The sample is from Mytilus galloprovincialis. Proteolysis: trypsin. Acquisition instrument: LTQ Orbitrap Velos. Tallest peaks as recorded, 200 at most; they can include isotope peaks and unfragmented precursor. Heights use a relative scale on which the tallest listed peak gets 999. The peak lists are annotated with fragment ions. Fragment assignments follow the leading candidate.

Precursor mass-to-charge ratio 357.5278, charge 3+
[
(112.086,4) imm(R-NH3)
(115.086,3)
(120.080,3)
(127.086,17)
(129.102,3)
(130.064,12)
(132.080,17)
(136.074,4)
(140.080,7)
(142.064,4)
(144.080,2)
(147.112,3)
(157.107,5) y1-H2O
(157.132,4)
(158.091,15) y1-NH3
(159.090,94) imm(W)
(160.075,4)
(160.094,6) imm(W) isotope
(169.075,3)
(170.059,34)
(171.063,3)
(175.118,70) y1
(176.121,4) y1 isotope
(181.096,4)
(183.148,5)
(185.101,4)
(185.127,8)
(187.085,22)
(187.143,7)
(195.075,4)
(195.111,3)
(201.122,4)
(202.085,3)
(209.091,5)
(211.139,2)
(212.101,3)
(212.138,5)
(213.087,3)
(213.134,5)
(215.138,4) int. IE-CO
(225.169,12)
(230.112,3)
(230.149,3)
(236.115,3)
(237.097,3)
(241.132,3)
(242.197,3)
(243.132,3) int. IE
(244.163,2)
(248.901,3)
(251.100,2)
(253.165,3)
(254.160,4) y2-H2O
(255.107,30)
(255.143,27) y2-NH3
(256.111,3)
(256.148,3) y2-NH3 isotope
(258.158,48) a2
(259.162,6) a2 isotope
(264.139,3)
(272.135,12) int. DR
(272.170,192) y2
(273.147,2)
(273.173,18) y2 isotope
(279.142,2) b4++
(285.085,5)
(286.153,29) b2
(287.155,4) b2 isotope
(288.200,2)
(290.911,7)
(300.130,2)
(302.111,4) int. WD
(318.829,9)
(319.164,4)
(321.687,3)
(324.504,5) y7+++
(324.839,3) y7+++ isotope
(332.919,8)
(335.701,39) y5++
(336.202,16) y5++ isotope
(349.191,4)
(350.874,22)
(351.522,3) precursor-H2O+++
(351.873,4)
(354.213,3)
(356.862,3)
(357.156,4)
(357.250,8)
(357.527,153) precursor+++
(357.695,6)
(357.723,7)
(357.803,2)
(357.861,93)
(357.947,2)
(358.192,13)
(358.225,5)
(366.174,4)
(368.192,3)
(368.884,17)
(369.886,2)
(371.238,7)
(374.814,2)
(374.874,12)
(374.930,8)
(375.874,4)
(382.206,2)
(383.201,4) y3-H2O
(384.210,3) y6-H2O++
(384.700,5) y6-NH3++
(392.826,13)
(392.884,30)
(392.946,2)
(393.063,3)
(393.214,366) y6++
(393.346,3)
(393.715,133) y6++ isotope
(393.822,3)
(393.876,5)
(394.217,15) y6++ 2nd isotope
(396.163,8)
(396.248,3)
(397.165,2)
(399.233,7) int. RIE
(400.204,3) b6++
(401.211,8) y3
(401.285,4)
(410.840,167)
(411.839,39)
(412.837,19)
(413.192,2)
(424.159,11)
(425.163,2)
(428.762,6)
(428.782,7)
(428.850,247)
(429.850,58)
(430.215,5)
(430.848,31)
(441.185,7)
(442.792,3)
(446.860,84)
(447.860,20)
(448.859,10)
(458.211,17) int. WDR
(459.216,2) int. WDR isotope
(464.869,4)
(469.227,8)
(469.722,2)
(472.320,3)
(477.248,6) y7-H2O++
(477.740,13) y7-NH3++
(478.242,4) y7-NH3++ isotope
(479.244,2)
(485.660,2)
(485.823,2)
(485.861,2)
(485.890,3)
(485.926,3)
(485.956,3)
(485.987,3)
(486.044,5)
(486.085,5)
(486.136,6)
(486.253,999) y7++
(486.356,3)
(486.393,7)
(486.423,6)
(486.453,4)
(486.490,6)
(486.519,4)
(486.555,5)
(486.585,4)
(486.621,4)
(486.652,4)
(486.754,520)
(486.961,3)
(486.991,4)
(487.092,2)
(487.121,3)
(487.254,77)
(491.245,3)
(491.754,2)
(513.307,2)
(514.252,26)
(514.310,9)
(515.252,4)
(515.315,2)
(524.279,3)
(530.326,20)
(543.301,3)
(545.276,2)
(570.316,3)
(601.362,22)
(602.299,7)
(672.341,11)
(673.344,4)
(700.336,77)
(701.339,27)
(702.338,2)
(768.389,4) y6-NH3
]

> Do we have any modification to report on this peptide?
None to report.

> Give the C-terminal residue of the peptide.
R (arginine).

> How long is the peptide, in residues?
The peptide is 8 residues long.

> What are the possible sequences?
VWDRIEPR [0.99]